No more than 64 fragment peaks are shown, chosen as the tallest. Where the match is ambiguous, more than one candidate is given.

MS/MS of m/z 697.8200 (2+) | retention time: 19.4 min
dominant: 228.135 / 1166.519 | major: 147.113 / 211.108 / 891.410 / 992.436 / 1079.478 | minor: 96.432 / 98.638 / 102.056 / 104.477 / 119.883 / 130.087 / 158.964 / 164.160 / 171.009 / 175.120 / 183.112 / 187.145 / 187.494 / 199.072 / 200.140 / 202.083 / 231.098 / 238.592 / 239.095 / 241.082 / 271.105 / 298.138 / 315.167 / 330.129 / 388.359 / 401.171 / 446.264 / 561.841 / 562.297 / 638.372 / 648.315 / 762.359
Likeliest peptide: INSSTENSDEGLK as its M+1 isotope (prob. 0.90)
Elemental formula: C55H92N16O26 | Backbone bonds with an ion: 8 of 12 | From protein: DNA excision repair protein ERCC-5 (ERCC5, P28715) | Position in protein: 421-433 | Protein's organism: Homo sapiens | Neutral mass: 1393.625 Da (M+1 peak)
Peak identities: 102.056 [imm(E)] | 130.087 [y(1)-NH3] | 147.113 [y(1)] | 200.140 [a(2)] | 202.083 [int. NS] | 211.108 [b(2)-NH3] | 228.135 [b(2)] | 231.098 [int. TE] | 298.138 [b(3)-NH3] | 315.167 [b(3)] | 446.264 [y(4)] | 648.315 [y(6)] | 762.359 [y(7)] | 891.410 [y(8)] | 992.436 [y(9)] | 1079.478 [y(10)] | 1166.519 [y(11)]

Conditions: Species: Homo sapiens. The protease used was trypsin. MS2 fragmentation method: HCD.